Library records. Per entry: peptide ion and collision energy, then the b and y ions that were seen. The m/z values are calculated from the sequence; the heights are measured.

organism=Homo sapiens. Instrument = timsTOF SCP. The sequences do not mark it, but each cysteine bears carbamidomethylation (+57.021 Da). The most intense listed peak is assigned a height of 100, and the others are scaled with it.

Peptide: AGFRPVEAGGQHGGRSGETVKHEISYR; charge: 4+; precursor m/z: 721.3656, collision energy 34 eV
338.182: 100 (y2); 402.704: 100 (y6++); 432.235: 74 (b4); 466.751: 93 (y7++); 538.298: 43 (y4); 604.302: 58 (b12++); 667.341: 69 (y5); 739.374: 29 (b15++); 757.399: 30 (b7); 804.400: 31 (y6)
932.495: 39 (y7); 942.479: 79 (b10)

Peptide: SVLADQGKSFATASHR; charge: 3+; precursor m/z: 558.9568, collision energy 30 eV
300.192: 17 (b3); 312.178: 7 (y2); 321.670: 24 (y6++); 371.229: 17 (b4); 399.210: 33 (y3); 400.219: 17 (b8++); 438.720: 26 (y8++); 443.735: 12 (b9++); 470.247: 48 (y4); 486.256: 12 (b5)
502.767: 17 (y9++); 517.269: 23 (b10++); 531.278: 12 (y10++); 552.788: 17 (b11++); 571.295: 83 (y5); 595.307: 54 (y11++); 603.312: 13 (b12++); 614.314: 5 (b6); 642.332: 56 (y6); 652.821: 51 (y12++)
682.346: 13 (b14++); 688.339: 69 (y13++); 744.881: 100 (y14++); 789.400: 52 (y7); 794.416: 16 (y15++); 799.431: 15 (b8); 876.432: 42 (y8); 886.463: 15 (b9); 1004.527: 6 (y9); 1061.549: 17 (y10)
1104.568: 8 (b11)

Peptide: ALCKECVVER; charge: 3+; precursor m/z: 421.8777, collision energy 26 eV
304.162: 23 (y2); 345.159: 33 (b3); 403.230: 49 (y3); 460.237: 22 (y7++); 473.254: 48 (b4); 480.736: 39 (b8++); 502.298: 39 (y4); 540.252: 100 (y8++); 662.329: 38 (y5); 791.372: 85 (y6)
919.467: 20 (y7); 1079.497: 12 (y8)

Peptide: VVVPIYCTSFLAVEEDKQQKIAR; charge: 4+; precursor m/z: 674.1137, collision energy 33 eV
199.144: 42 (b2); 298.213: 55 (b3); 359.240: 41 (y3); 395.265: 96 (b4); 436.277: 100 (y7++); 487.335: 34 (y4); 493.791: 18 (y8++); 558.312: 48 (y9++); 615.394: 61 (y5); 622.833: 71 (y10++)
671.413: 21 (b6); 672.367: 65 (y11++); 707.886: 94 (y12++); 743.452: 38 (y6); 764.428: 46 (y13++); 831.443: 34 (b7); 837.962: 46 (y14++); 871.547: 52 (y7); 881.478: 8 (y15++); 932.002: 48 (y16++)
986.574: 29 (y8); 1019.523: 44 (b9); 1150.091: 42 (y19++); 1279.676: 9 (b11)

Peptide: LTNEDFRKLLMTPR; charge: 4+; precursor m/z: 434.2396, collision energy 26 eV
272.172: 100 (y2); 373.219: 82 (y3); 504.260: 25 (y4); 581.350: 52 (y9++); 617.344: 66 (y5); 638.863: 79 (y10++); 703.385: 60 (y11++); 730.428: 13 (y6); 760.406: 97 (y12++)

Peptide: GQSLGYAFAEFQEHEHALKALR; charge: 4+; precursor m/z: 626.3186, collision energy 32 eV
273.119: 40 (b3); 359.240: 100 (y3); 386.203: 96 (b4); 404.761: 80 (y7++); 487.335: 44 (y4); 537.812: 46 (y9++); 600.419: 49 (y5); 602.333: 54 (y10++); 606.288: 19 (b6); 666.363: 86 (y11++)
671.456: 50 (y6); 739.897: 44 (y12++); 804.418: 31 (y13++); 808.515: 84 (y7); 839.937: 59 (y14++); 895.431: 85 (b9); 913.471: 48 (y15++); 937.558: 43 (y8); 948.989: 63 (y16++); 1074.617: 42 (y9)
1203.659: 39 (y10)

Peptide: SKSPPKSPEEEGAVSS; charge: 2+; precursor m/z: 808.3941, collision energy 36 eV
216.134: 74 (b2); 292.150: 100 (y3); 400.219: 97 (b4); 497.272: 91 (b5); 625.367: 55 (b6); 938.494: 74 (b9); 1067.537: 64 (b10)

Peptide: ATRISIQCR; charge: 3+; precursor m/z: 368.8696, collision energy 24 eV
329.193: 38 (b3); 335.150: 10 (y2); 463.208: 84 (y3); 466.758: 100 (y7++); 517.282: 64 (y8++); 529.309: 54 (b5); 576.292: 55 (y4); 642.393: 36 (b6); 663.324: 28 (y5)

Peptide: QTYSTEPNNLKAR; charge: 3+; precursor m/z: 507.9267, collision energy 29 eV
230.114: 14 (b2); 246.156: 46 (y2); 358.214: 48 (y6++); 374.251: 71 (y3); 406.741: 73 (y7++); 480.209: 32 (b4); 487.335: 39 (y4); 521.786: 100 (y9++); 565.302: 38 (y10++); 601.378: 49 (y5)
646.833: 14 (y11++); 715.421: 29 (y6); 812.474: 77 (y7); 941.516: 23 (y8); 1035.438: 25 (b9)

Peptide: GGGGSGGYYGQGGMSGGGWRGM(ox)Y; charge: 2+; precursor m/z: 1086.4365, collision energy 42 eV
373.147: 36 (b6); 430.168: 43 (b7); 542.239: 40 (y4); 593.231: 100 (b8); 728.318: 60 (y5); 756.295: 38 (b9); 842.361: 45 (y7); 899.383: 20 (y8); 986.415: 23 (y9); 1231.498: 33 (y12)

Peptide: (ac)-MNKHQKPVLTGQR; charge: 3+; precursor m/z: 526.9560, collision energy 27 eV
231.127: 65 (y4++); 303.178: 89 (y2); 405.208: 80 (b6++); 461.247: 45 (y4); 574.331: 100 (y5); 582.336: 33 (y10++); 673.399: 53 (y6); 681.314: 56 (b5); 702.874: 92 (b12++); 703.405: 82 (y12++)
770.452: 56 (y7)

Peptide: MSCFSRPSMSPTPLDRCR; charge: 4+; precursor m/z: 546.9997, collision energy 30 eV
246.129: 65 (y3++); 335.150: 33 (y2); 360.185: 47 (y5++); 408.711: 50 (y6++); 507.761: 58 (y8++); 551.277: 41 (y9++); 616.797: 54 (y10++); 685.289: 60 (b12++); 708.840: 100 (y12++); 816.414: 46 (y6)
1014.515: 32 (y8)